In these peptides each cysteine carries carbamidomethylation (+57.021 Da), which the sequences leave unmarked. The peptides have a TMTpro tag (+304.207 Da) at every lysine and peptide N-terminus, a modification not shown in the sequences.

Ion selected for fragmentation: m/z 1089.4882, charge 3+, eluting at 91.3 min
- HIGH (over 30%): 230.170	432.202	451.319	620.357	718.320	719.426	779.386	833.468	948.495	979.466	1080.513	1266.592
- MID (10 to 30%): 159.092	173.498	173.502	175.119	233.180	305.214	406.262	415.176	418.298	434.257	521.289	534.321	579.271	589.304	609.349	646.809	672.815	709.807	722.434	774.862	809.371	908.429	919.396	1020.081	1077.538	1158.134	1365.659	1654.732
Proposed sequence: ESVVNDEM[Oxidation]CDICEVWTAESLFPCR, confident, 99%
PTMs: oxidation on M8; Molecular formula: C131[13C]7H213N33[15N]2O48S4; Calculated mass: 3265.4361 Da; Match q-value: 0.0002; Source protein: PHD finger protein 24 (Phf24, A0A8I6GMB9); Residues: 125-148; Organism: Rattus norvegicus
Peaks accounted for:
159.092 → Imm-W
175.119 → y1
305.214 → whole tag
406.262 → a1
415.176 → y3-17
432.202 → y3
434.257 → b1
521.289 → b2
579.271 → y4
620.357 → b3
719.426 → b4
779.386 → y6
833.468 → b5
908.429 → y7
948.495 → b6
979.466 → y8
1077.538 → b7
1080.513 → y9
1266.592 → y10
1365.659 → y11
1654.732 → y13

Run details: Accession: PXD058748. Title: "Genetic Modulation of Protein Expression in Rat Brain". The sample comes from Rattus norvegicus. Experimental condition: material: whole brain. The protease used was trypsin. How were the spectra acquired? On Orbitrap Fusion, using HCD.